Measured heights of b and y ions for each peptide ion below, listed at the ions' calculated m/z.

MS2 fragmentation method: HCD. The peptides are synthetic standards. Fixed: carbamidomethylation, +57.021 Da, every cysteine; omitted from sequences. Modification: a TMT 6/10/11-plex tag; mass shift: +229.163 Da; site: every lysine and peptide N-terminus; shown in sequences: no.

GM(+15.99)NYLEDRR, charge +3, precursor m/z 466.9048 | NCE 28
166.114[84.4] (y2++),
175.119[6.2] (y1),
223.627[12.5] (y3++),
446.247[100.0] (y3),
548.270[3.1] (b3),
1068.487[6.2] (b7)

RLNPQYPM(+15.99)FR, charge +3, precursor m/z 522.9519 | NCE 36
175.119[42.8] (y1),
193.639[11.4] (b1++),
283.641[2.9] (y4++),
307.203[18.6] (b3++),
322.187[11.4] (y2),
355.729[17.1] (b4++),
386.271[4.3] (b1),
419.758[84.3] (b5++),
469.223[1.4] (y3),
499.355[5.7] (b2),
501.290[100.0] (b6++),
549.817[21.4] (b7++),
566.276[27.1] (y4),
613.398[15.7] (b3),
623.334[8.6] (b8++),
710.451[5.7] (b4),
729.339[10.0] (y5),
838.510[21.4] (b5),
857.397[4.3] (y6),
1001.573[15.7] (b6)

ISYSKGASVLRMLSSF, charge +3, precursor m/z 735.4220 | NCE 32
166.086[20.0] (y1),
253.118[21.1] (y2),
343.254[57.8] (b1),
430.286[12.2] (b2),
519.323[34.4] (b5++),
583.353[25.6] (b7++),
584.313[16.7] (y11++),
593.350[13.3] (b3),
626.869[16.7] (b8++),
676.403[45.6] (b9++),
680.382[68.9] (b4),
732.945[34.4] (b10++),
806.458[12.2] (y13++),
887.990[22.2] (y14++),
931.506[100.0] (y15++),
976.574[15.6] (b14++),
1039.560[12.2] (y9),
1167.619[13.3] (y11)

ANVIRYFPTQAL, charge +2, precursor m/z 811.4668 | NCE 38
132.102[20.0] (y1),
203.139[11.0] (y2),
301.207[38.0] (b1),
331.198[9.0] (y3),
415.250[30.0] (b2),
432.245[4.0] (y4),
473.787[11.0] (b6++),
514.319[48.0] (b3),
529.298[28.0] (y5),
547.321[33.0] (b7++),
595.848[18.0] (b8++),
627.403[29.0] (b4),
646.372[27.0] (b9++),
676.366[9.0] (y6),
710.401[100.0] (b10++),
745.919[29.0] (b11++),
783.504[11.0] (b5),
946.567[6.0] (b6),
995.531[10.0] (y8),
1093.636[16.0] (b7),
1108.615[13.0] (y9),
1207.683[10.0] (y10),
1291.736[9.0] (b9),
1321.726[17.0] (y11),
1419.795[4.0] (b10)

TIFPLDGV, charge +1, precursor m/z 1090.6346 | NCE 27
331.218[13.0] (b1),
444.302[40.0] (b2),
500.271[19.0] (y5),
591.370[100.0] (b3),
647.340[12.0] (y6),
688.423[4.0] (b4),
801.507[13.0] (b5),
916.534[87.0] (b6),
973.556[7.0] (b7)

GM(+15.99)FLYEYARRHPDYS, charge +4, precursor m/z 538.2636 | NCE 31
106.050[2.0] (y1),
269.113[2.0] (y2),
287.192[6.0] (b1),
434.227[29.0] (b2),
481.193[2.0] (y4),
486.225[2.0] (y11+++),
581.295[55.0] (b3),
582.781[10.0] (y9++),
627.980[8.0] (b13+++),
647.302[21.0] (y10++),
694.380[7.0] (b4),
728.834[100.0] (y11++),
785.376[8.0] (y12++),
858.910[2.0] (y13++)